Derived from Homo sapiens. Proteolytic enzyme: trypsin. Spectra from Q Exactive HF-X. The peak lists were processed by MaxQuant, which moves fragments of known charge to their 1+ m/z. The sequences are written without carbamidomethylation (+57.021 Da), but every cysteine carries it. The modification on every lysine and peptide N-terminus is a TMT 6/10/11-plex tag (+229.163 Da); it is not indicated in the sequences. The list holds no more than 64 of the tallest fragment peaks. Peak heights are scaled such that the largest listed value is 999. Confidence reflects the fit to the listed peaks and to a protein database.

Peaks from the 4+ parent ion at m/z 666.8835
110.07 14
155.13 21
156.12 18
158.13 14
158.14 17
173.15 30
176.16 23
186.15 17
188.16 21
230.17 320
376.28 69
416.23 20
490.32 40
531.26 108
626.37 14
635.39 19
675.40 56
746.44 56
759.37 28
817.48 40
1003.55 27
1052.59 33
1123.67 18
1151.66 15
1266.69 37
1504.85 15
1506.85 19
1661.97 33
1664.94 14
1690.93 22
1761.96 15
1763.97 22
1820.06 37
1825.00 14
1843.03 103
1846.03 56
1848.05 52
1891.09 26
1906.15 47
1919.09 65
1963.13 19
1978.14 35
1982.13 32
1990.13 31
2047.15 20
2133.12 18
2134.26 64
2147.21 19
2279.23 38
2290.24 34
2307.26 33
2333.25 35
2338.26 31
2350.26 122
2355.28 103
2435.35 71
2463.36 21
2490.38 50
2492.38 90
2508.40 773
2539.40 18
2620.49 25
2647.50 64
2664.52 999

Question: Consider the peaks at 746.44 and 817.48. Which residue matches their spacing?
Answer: Observed difference: 71.04. Matching residue: alanine (A). Residue mass: 71.04.

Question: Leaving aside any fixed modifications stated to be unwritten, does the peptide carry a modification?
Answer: No.

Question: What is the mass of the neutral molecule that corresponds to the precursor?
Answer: By the relation M = (m/z − 1.00728) × 4, M is 2663.505 Da.

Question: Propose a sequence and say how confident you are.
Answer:
* GEDVETSKKWAAGQNK (0.99)

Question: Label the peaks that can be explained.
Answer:
parent: 2664.52
tag ion: 230.17
b3: 531.26
y1: 376.28
b11: 1919.09
y13: 2134.26
y4: 675.40
y5: 746.44
b10: 1848.05
y11: 1906.15
y2: 490.32
y6: 817.48
a10: 1820.06
b9: 1661.97
b12: 1990.13
b5: 759.37
y7: 1003.55
a11: 1891.09
b2: 416.23
b13: 2047.15

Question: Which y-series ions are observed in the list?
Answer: y1, y2, y4, y5, y6, y7, y11 and y13.

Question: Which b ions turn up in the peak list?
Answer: b2, b3, b5, b9, b10, b11, b12 and b13.

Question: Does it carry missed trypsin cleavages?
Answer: 2, namely after K8 and K9.